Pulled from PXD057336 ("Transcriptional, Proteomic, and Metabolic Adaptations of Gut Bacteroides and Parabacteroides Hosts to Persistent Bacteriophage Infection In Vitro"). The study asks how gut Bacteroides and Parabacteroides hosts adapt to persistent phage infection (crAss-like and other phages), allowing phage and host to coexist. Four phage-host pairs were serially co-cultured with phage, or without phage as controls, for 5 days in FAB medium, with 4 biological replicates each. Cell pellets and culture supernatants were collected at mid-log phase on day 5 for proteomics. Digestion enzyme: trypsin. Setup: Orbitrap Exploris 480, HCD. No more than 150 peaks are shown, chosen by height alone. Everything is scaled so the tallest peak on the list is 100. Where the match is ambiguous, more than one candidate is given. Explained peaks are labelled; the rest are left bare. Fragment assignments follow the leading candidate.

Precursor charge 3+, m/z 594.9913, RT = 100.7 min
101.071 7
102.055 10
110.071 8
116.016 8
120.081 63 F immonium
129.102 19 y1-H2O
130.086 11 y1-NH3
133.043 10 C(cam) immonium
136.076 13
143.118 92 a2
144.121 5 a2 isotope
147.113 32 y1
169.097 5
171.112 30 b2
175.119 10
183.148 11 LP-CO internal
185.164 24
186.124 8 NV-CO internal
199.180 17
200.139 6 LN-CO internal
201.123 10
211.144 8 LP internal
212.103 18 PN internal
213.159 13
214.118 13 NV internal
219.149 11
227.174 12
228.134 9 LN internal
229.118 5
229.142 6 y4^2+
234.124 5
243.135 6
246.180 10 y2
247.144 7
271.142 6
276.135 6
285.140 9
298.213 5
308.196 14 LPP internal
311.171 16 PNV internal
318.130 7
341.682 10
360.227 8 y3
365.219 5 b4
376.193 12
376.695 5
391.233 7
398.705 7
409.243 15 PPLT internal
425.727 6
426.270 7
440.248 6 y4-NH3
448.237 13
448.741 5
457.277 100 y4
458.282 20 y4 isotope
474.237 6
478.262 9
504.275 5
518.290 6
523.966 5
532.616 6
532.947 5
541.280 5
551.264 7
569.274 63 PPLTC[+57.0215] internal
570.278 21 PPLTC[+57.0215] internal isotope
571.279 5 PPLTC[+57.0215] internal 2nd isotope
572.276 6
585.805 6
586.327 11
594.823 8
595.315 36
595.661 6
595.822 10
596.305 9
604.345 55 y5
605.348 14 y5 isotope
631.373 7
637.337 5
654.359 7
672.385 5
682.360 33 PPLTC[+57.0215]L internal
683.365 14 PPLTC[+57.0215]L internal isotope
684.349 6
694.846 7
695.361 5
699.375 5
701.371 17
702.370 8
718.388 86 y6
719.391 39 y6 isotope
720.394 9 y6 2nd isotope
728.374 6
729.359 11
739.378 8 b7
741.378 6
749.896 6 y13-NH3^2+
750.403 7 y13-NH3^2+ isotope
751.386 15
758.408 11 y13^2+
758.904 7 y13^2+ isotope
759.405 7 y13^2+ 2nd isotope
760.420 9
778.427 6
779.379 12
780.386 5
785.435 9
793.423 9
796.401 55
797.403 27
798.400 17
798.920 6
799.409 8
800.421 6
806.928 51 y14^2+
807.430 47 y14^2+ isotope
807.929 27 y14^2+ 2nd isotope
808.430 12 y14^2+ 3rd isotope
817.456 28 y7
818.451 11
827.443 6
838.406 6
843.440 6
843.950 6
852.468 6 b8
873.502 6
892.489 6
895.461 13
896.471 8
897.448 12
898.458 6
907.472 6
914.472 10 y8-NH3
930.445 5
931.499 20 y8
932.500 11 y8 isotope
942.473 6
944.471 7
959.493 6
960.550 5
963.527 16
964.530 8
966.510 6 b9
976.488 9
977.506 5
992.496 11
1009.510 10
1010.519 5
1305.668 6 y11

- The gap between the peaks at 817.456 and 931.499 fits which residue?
  The gap is 114.043, which matches asparagine (N), residue mass 114.043.

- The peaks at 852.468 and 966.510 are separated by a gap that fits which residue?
  gap=114.042; residue=asparagine (N); residue mass=114.043

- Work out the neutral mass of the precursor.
  The expression (m/z − 1.00728) × 3 evaluates to 1781.952 Da.

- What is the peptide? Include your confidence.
  GLPPLTC[+57.0215]LNVNFPNVK - 99%

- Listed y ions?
  y1, y2, y3, y4, y5, y6, y7, y8, y11, y13 and y14.